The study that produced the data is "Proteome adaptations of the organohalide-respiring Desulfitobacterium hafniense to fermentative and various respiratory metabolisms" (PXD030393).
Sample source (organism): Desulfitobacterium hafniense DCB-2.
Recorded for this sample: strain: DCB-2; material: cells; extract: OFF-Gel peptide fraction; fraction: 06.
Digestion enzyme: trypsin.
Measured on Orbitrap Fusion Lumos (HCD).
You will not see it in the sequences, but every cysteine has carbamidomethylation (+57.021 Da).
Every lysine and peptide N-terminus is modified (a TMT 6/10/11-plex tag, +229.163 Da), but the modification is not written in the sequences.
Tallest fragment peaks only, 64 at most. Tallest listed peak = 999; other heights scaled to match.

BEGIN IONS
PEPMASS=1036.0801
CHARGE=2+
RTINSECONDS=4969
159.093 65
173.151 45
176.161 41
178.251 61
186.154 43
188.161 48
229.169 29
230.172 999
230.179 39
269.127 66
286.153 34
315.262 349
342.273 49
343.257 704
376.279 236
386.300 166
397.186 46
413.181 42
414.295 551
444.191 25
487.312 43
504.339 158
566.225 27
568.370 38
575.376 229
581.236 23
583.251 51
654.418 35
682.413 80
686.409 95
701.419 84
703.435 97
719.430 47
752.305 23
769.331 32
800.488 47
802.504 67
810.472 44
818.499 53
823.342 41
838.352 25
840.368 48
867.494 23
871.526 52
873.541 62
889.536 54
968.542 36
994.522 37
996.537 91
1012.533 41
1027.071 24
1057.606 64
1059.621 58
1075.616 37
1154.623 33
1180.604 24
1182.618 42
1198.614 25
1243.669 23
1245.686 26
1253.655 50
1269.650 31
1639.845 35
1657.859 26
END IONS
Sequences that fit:
  LAPGNQGEW[Oxidation]AVQAQK - 60%
Measured neutral mass: 2070.146 Da
Peak assignments: imm(W) = 159.093, intact tag = 230.172, internal PGN = 269.127, a1 = 315.262, b1 = 343.257, y1 = 376.279, a2 = 386.300, internal PGNQ = 397.186, b2 = 414.295, y2-NH3 = 487.312, y2 = 504.339, b4 = 568.370, y3 = 575.376, internal PGNQGE = 583.251, a5 = 654.418, b5 = 682.413, y4-NH3 = 686.409, y4 = 703.435, y5 = 802.504, b6 = 810.472, b7 = 867.494, y6 = 873.541, a8 = 968.542, b8 = 996.537, p-H2O^2 = 1027.071, y7 = 1075.616, b9-H2O = 1180.604, b9 = 1198.614, y9-H2O = 1243.669, b10 = 1269.650, y13-H2O = 1639.845, y13 = 1657.859